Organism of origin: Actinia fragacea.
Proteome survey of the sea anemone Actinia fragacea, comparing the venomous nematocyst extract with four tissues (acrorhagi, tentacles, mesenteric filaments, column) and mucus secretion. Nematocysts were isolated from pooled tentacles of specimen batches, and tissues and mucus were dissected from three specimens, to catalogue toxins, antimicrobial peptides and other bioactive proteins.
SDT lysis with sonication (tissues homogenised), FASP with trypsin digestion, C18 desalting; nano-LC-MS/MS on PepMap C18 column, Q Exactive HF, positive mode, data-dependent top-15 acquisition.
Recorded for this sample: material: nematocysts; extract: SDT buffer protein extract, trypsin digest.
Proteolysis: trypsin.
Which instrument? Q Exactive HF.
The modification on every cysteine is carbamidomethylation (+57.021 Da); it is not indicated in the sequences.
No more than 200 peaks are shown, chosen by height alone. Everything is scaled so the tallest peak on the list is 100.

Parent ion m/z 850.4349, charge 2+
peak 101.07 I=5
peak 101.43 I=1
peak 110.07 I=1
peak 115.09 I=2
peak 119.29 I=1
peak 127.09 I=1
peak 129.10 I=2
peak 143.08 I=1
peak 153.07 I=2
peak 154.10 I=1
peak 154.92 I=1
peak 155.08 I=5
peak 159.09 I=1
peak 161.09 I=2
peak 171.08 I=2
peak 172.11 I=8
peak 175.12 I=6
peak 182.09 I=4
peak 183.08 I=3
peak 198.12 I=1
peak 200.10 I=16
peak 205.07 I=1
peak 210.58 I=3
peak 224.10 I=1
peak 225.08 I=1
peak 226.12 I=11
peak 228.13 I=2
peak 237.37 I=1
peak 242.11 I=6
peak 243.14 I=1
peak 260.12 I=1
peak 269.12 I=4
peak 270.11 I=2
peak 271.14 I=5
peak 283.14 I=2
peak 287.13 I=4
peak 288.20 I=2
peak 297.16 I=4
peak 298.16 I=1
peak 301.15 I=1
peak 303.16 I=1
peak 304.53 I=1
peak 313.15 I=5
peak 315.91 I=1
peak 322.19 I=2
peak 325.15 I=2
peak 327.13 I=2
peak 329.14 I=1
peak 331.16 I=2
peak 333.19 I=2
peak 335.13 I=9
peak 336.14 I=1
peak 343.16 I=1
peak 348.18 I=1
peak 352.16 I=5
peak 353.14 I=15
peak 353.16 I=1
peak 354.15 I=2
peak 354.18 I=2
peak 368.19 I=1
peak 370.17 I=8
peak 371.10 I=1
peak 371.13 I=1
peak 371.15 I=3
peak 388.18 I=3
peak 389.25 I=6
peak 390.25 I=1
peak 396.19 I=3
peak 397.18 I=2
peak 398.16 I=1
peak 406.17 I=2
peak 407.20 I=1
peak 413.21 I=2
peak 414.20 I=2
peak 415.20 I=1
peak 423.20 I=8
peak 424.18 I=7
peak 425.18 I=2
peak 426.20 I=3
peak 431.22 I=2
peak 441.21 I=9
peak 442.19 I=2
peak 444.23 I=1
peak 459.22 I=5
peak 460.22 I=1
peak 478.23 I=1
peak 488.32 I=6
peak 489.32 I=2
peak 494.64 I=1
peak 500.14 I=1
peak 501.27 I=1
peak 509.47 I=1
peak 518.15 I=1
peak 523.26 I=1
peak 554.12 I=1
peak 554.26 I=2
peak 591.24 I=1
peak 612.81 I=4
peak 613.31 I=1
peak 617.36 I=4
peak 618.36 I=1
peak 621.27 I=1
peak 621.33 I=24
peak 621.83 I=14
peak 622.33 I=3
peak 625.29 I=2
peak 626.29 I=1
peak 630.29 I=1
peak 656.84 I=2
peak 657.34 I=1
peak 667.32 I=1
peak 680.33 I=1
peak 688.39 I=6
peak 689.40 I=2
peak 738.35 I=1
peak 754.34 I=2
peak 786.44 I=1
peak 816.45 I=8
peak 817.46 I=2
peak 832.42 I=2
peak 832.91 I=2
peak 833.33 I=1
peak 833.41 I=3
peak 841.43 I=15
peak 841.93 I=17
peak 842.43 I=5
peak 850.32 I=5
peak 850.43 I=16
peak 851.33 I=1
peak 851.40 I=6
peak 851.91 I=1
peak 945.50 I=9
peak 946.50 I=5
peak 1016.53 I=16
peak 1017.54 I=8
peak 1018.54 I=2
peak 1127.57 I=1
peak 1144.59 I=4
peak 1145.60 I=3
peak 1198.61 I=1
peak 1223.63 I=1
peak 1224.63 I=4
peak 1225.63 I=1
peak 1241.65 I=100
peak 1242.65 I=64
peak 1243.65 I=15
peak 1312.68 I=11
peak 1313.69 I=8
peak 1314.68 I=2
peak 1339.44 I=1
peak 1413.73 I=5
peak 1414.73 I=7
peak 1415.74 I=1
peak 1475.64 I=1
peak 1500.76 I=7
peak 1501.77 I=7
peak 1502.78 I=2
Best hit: QASTAPQAEQAEVTIR - 99%
Modifications: none | Molecular formula: C70H118N22O27 | Calculated mass: 1698.8537 Da | Cleavages seen: 14 of 15 | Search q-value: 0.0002 | From protein: carbonyl reductase (NADPH) (LOC116298141, A0A6P8I3G2) | Protein positions: 95-110 | Observed mass: 1698.855 Da | Order taken from the database: Q1-A2
Fragment annotation:
m/z 175.12: y1
m/z 288.20: y2
m/z 389.25: y3
m/z 488.32: y4
m/z 617.36: y5
m/z 688.39: y6
m/z 816.45: y7
m/z 945.50: y8
m/z 1016.53: y9
m/z 1144.59: y10
m/z 1241.65: y11
m/z 621.33: y11(2+)
m/z 1312.68: y12
m/z 656.84: y12(2+)
m/z 1413.73: y13
m/z 1500.76: y14
m/z 200.10: b2
m/z 287.13: b3
m/z 388.18: b4
m/z 459.22: b5
m/z 1127.57: y10-NH3
m/z 1223.63: y11-H2O
m/z 1224.63: y11-NH3
m/z 612.81: y11-NH3(2+)
m/z 182.09: b2-H2O
m/z 183.08: b2-NH3
m/z 269.12: b3-H2O
m/z 270.11: b3-NH3
m/z 370.17: b4-H2O
m/z 371.15: b4-NH3
m/z 441.21: b5-H2O
m/z 442.19: b5-NH3
m/z 101.07: a1
m/z 172.11: a2
m/z 431.22: a5
m/z 841.43: precursor-H2O(2+)
m/z 850.43: precursor(2+)
m/z 198.12: internal PQ-CO
m/z 226.12: internal PQ
m/z 242.11: internal AST-H2O
m/z 260.12: internal AST
m/z 297.16: internal APQ
m/z 329.14: internal QAE
m/z 331.16: internal ASTA
m/z 368.19: internal APQA
m/z 426.20: internal PQAE
m/z 554.26: internal PQAEQ
m/z 625.29: internal PQAEQA
m/z 298.16: internal APQ iso1
m/z 390.25: y3 iso1
m/z 460.22: b5 iso1
m/z 489.32: y4 iso1
m/z 613.31: y11-NH3(2+) iso1
m/z 618.36: y5 iso1
m/z 621.83: y11(2+) iso1
m/z 622.33: y11(2+) iso2
m/z 626.29: internal PQAEQA iso1
m/z 657.34: y12(2+) iso1
m/z 689.40: y6 iso1
m/z 817.46: y7 iso1
m/z 841.93: precursor-H2O(2+) iso1
m/z 842.43: precursor-H2O(2+) iso2
m/z 946.50: y8 iso1
m/z 1017.54: y9 iso1
m/z 1018.54: y9 iso2
m/z 1145.60: y10 iso1
m/z 1225.63: y11-NH3 iso1
m/z 1242.65: y11 iso1
m/z 1243.65: y11 iso2
m/z 1313.69: y12 iso1
m/z 1314.68: y12 iso2
m/z 1414.73: y13 iso1
m/z 1415.74: y13 iso2
m/z 1501.77: y14 iso1
m/z 1502.78: y14 iso2